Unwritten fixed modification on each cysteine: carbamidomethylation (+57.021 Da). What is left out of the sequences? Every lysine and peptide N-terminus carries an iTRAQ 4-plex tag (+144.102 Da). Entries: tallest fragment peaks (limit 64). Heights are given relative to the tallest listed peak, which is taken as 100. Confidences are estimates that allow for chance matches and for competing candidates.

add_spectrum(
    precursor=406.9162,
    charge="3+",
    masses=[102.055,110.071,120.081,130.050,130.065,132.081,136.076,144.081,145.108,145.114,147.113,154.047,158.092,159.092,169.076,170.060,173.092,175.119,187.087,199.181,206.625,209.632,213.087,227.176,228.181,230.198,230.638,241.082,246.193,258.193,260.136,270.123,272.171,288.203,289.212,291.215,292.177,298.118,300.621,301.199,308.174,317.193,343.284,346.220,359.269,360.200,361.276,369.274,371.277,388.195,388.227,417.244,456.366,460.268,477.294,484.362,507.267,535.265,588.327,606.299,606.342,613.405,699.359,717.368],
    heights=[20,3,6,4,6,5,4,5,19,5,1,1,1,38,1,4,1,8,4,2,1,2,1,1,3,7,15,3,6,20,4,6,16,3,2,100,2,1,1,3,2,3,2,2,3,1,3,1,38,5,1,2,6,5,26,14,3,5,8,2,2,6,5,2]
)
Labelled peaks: 291.215 = y1; 477.294 = y2; 606.342 = y3; 258.193 = b1; 371.277 = b2; 484.362 = b3; 613.405 = b4; 460.268 = y2-NH3; 230.638 = y2-NH3++; 588.327 = y3-H2O; 717.368 = y4-H2O; 230.198 = a1; 343.284 = a2; 456.366 = a3; 199.181 = internal LI-CO; 227.176 = internal LI; 102.055 = imm E; 159.092 = imm W; 145.108 = intact tag
Ranked matches:
1) ILIEEWK (0.99)
Modified residues: only the fixed ones
Precursor mass error: +0.3 ppm
Intensity explained: 68%
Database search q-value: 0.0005
From protein: Glucosidase 2 subunit beta (Prkcsh, O08795)
Protein positions: 143-149
Organism: Mus musculus
Precursor neutral mass: 1217.727 Da

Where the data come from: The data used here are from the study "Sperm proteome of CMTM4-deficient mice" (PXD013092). In terms of species, the sample is from Mus musculus. Digestion was done with trypsin. Instrument = Q Exactive.